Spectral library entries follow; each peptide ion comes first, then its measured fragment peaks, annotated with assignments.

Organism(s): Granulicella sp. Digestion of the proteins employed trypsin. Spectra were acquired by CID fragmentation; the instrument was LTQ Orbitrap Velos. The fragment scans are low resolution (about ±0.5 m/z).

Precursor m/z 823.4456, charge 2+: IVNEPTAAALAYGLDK
327.17 5 b3
343.22 3
371.10 2
411.30 2
432.25 9 y4
439.33 3 b4-NH3
456.16 20 b4
584.25 2
586.49 2
595.59 28
596.37 5
621.25 2
660.67 3
666.34 13 y6
690.39 3
699.49 5
700.47 3
704.76 2
708.52 9 b7-NH3 or y14-H2O^2
712.56 2
717.73 6
725.39 9 b7
745.81 3
751.59 4
765.04 2
766.75 3
767.66 3
779.46 12 y7
780.50 3 y7 isotope
781.78 2
791.86 6
796.50 8 b8
797.55 2 b8 isotope
805.49 2
806.61 2
808.15 3
850.56 22 y8
851.43 5 y8 isotope
867.49 5 b9
921.58 26 y9
922.66 4 y9 isotope
928.78 2
980.64 4 b10
981.69 5
992.54 6 y10
1001.59 3
1051.68 2 b11
1055.59 3
1056.76 2
1093.60 3 y11
1094.66 3
1190.67 100 y12
1191.75 26 y12 isotope
1192.45 3
1197.66 3 b12-NH3
1198.78 2 b12-NH3 isotope
1214.50 3
1302.96 2
1319.86 9 y13
1320.87 4 y13 isotope
1375.83 2
1433.78 9 y14
1434.82 8 y14 isotope
1521.55 2
P(correct): 90%
Not ruled out: LVNEPTAAALAYGLDK (prob. 10%)